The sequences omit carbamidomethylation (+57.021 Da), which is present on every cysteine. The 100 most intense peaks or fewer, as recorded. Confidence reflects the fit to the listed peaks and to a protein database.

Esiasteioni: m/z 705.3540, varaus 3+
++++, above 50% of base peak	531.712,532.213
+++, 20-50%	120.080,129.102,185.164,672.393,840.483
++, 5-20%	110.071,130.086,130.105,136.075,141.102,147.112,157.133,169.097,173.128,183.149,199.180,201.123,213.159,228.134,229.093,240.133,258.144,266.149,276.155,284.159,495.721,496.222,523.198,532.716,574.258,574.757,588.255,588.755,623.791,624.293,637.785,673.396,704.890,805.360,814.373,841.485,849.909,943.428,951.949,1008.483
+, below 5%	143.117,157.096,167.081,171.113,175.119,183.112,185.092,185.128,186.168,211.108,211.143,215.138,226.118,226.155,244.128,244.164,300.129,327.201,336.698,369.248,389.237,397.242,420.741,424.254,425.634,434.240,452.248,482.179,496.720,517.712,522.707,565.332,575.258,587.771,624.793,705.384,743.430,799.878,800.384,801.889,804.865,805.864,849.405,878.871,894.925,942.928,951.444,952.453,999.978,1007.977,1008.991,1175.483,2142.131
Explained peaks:
m/z 147.112: y1
m/z 276.155: y2
m/z 389.237: y3
m/z 672.393: y6
m/z 336.698: y6(2+)
m/z 743.430: y7
m/z 840.483: y8
m/z 420.741: y8(2+)
m/z 801.889: y14(2+)
m/z 951.444: y17(2+)
m/z 1007.977: y18(2+)
m/z 213.159: b2
m/z 327.201: b3
m/z 1175.483: b10
m/z 129.102: y1-H2O
m/z 130.086: y1-NH3
m/z 258.144: y2-H2O
m/z 942.928: y17-NH3(2+)
m/z 185.164: a2
m/z 266.149: int PAP
m/z 284.159: int PSV
m/z 300.129: int NNA
m/z 397.242: int PSVI
m/z 452.248: int PAPSV
m/z 565.332: int PAPSVI
m/z 120.080: imm F
m/z 136.075: imm Y
m/z 130.105: y1-H2O iso1
m/z 186.168: a2 iso1
m/z 673.396: y6 iso1
m/z 841.485: y8 iso1
m/z 943.428: y17-NH3(2+) iso1
m/z 1008.483: y18(2+) iso1
m/z 1008.991: y18(2+) iso2
Proposed peptide: VLNNAFSYDLVPAPSVIEK with a calcium ion in place of two protons (+37.947 Da) (unlocalised)
Certainty: highly likely
Protein match: Cytochrome c oxidase subunit 6, mitochondrial (DASC09_018970, A0AAV5QIE4)
Location: 65-83
Measured neutral mass: 2113.040 Da

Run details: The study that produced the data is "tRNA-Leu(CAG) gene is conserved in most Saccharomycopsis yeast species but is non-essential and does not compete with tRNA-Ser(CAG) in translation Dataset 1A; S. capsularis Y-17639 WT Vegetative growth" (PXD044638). Taxonomy: Saccharomycopsis capsularis. Sample conditions: strain: NRRL Y-17639; genotype: wild type; material: cells; medium: YPD agar; time: vegetative growth, 3 days. Digestion was done with trypsin. Instrument = Q Exactive; fragmentation = HCD.